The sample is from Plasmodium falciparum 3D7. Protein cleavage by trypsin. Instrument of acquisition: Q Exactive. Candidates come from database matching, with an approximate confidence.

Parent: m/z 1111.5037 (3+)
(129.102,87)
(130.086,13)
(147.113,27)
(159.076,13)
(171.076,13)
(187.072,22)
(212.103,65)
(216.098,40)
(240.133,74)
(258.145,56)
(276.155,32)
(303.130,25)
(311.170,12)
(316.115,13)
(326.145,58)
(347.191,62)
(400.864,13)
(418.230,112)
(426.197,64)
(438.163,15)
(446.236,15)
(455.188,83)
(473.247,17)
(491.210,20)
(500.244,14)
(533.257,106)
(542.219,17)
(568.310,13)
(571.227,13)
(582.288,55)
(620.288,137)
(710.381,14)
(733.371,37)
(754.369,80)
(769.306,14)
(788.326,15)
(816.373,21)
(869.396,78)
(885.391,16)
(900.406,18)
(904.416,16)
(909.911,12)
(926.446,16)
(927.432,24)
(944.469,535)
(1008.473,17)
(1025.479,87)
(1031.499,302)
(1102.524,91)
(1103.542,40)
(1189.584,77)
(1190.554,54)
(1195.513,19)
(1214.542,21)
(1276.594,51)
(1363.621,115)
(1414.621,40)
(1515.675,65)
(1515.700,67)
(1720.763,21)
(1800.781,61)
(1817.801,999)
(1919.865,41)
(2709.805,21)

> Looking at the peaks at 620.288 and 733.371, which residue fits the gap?
The spacing comes out at 113.083. That corresponds to leucine or isoleucine (L/I), residue mass 113.084.

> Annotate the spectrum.
147.113 (y1 +K); 276.155 (y2 +E); 347.191 (y3 +A); 418.230 (y4 +A); 533.257 (y5 +D); 620.288 (y6 +S); 733.371 (y7 +L); 944.469 (y9 +PN); 1031.499 (y10 +S); 1102.524 (y11 +A); 1189.584 (y12 +S); 1276.594 (y13 +S); 1363.621 (y14 +S); 1720.763 (y18); 1817.801 (y19 +P); 187.072 (b2 +GE); 316.115 (b3 +E); 754.369 (b7); 869.396 (b8 +D); 1025.479 (b10 +GV); 1414.621 (b14); 1515.700 (b15 +T); 129.102 (y1-H2O); 130.086 (y1-NH3); 258.145 (y2-H2O); 926.446 (y9-H2O); 927.432 (y9-NH3); 1800.781 (y19-NH3); 900.406 (y19-H2O 2+); 1195.513 (y25-NH3 2+); 426.197 (b4-H2O); 1008.473 (b10-NH3); 159.076 (a2); 212.103 (int. PN); 216.098 (int. NT); 303.130 (int. TSN); 311.170 (int. PNV); 326.145 (int. PGGN); 455.188 (int. PGGNE); 542.219 (int. PGGNES); 582.288 (int. PNVDGV)

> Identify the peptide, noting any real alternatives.
GEEKPNVDGVSTSNTPGGNESSSASPNLSDAAEK
Chance of being right: 99%

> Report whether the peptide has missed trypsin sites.
No missed cleavages.

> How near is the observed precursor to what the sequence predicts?
The mass error is -0.9 ppm, as the calculated m/z is 1111.5047.

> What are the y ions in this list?
y1, y2, y3, y4, y5, y6, y7, y9, y10, y11, y12, y13, y14, y18 and y19.